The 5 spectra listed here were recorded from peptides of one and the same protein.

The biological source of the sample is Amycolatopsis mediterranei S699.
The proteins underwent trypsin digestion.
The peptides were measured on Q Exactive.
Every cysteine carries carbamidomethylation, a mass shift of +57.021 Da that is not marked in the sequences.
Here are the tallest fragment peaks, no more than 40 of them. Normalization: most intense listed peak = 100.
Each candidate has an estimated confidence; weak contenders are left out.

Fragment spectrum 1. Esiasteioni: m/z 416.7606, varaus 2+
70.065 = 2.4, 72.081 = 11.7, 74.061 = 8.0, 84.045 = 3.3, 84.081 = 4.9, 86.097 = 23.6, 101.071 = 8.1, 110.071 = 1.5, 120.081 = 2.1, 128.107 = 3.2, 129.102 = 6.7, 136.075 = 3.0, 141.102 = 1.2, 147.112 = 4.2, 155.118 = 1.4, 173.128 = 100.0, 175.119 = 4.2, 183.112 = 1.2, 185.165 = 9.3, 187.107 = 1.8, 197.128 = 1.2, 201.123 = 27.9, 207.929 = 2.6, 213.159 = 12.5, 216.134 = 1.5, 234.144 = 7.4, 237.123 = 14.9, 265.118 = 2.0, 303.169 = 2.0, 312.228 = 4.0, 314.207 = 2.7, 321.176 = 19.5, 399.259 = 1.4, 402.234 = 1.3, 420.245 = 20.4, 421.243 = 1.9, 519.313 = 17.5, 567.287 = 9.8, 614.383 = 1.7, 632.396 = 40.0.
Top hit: TVIVVSSK
Reliability: 99%
Assignments:
173.128	a2
632.396	y6
201.123	b2
86.097	immonium L/I
420.245	y4
321.176	y3
519.313	y5
213.159	internal VI
72.081	immonium V
185.165	internal VI-CO
74.061	a1
234.144	y2
129.102	y1-H2O
84.081	immonium K-NH3
147.112	y1
312.228	internal VIV
314.207	b3
303.169	y3-H2O
187.107	internal VS
614.383	y6-H2O
216.134	y2-H2O
399.259	internal IVVS
402.234	y4-H2O
183.112	b2-H2O

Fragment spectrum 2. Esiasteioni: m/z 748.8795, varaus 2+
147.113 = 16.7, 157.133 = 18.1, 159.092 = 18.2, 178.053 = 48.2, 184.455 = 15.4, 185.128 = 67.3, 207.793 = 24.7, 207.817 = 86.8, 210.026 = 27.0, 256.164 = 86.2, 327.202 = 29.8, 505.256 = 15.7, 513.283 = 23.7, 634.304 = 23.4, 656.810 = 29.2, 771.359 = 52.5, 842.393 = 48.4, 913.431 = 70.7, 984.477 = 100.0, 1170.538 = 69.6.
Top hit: LAAAWAAAHETGAEK
Reliability: 99%
Assignments:
984.477	y10
256.164	b3
913.431	y9
1170.538	y11
185.128	b2
771.359	y7
842.393	y8
327.202	b4
656.810	y13(2+)
513.283	b5
634.304	y6
159.092	immonium W
157.133	a2
147.113	y1
505.256	y5

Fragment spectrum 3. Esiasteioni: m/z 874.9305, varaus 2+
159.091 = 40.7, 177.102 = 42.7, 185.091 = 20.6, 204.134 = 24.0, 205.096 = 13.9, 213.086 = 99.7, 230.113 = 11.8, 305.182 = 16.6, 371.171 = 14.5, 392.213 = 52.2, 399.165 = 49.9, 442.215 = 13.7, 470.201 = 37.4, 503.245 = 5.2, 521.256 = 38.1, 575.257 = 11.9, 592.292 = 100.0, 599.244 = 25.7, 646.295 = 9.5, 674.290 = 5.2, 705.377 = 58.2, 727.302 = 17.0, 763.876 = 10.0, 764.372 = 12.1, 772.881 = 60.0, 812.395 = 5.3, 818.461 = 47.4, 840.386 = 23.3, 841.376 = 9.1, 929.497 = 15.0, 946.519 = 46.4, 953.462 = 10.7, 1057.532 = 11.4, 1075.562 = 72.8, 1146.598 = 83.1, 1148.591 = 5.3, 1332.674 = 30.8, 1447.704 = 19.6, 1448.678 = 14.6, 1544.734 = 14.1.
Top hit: GFPDWAEQLIAESTGK
Reliability: 99%
Assignments:
592.292	y6
213.086	internal PD
1146.598	y11
1075.562	y10
772.881	y14(2+)
705.377	y7
392.213	y4
399.165	b4-H2O
818.461	y8
946.519	y9
177.102	a2
159.091	immonium W
521.256	y5
470.201	internal PDWA
1332.674	y12
599.244	internal PDWAE
204.134	y2
185.091	internal PD-CO
1447.704	y13
727.302	internal PDWAEQ
305.182	y3
929.497	y9-NH3
205.096	b2
764.372	y14-NH3(2+)
763.876	y14-H2O(2+)
646.295	a6
674.290	b6
503.245	y5-H2O

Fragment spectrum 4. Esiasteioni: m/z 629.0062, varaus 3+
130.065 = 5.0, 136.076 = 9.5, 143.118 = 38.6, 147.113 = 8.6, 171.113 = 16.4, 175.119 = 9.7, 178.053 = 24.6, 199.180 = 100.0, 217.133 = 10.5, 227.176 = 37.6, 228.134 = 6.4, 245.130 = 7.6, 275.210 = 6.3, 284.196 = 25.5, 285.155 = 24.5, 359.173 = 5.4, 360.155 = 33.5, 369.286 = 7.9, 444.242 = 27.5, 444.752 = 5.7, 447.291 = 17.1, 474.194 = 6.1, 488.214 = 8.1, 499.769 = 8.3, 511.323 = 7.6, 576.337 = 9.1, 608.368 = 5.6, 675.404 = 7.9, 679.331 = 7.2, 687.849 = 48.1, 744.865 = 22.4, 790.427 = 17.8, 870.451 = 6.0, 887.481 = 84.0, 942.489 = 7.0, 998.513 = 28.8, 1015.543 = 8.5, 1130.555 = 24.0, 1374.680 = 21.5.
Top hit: LLGINPFDQPDVETAKK
Reliability: 99%
Assignments:
199.180	a2
887.481	y8
687.849	y12(2+)
143.118	internal LG-CO
227.176	b2
360.155	internal PFD
998.513	b9
444.242	y8(2+)
284.196	b3
285.155	internal GIN
1130.555	y10
744.865	y13(2+)
1374.680	y12
790.427	y7
447.291	y4
171.113	internal LG
576.337	y5
147.113	y1
1015.543	y9
499.769	y9-NH3(2+)
488.214	internal PFDQ
675.404	y6
511.323	b5
679.331	y12-NH3(2+)
228.134	internal IN
275.210	y2
474.194	internal NPFD
870.451	y8-NH3
608.368	b6
359.173	internal NPF

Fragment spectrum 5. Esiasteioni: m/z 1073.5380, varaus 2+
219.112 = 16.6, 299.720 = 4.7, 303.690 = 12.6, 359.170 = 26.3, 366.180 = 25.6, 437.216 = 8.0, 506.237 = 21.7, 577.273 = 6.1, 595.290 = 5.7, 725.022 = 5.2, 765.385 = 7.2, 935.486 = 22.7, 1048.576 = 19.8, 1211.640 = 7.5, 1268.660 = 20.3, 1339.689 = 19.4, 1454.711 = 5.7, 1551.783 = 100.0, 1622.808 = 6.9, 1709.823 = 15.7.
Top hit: AFFASAPDAGYIAVQAYLDR
Reliability: 99%
Assignments:
1551.783	y14
366.180	b3
935.486	y8
506.237	b5-H2O
1268.660	y11
1048.576	y9
1339.689	y12
219.112	b2
1709.823	y16
437.216	b4
1211.640	y10
765.385	y6
1622.808	y15
577.273	b6-H2O
595.290	b6
1454.711	y13

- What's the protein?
  Glucose-6-phosphate isomerase (RAM_14265, A0A9R0NVF2).

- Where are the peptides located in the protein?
  TVIVVSSK (132-139), LAAAWAAAHETGAEK (245-259), GFPDWAEQLIAESTGK (271-286), LLGINPFDQPDVETAKK (348-364), AFFASAPDAGYIAVQAYLDR (409-428).

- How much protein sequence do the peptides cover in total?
  covered=76; length=540 residues; coverage=14%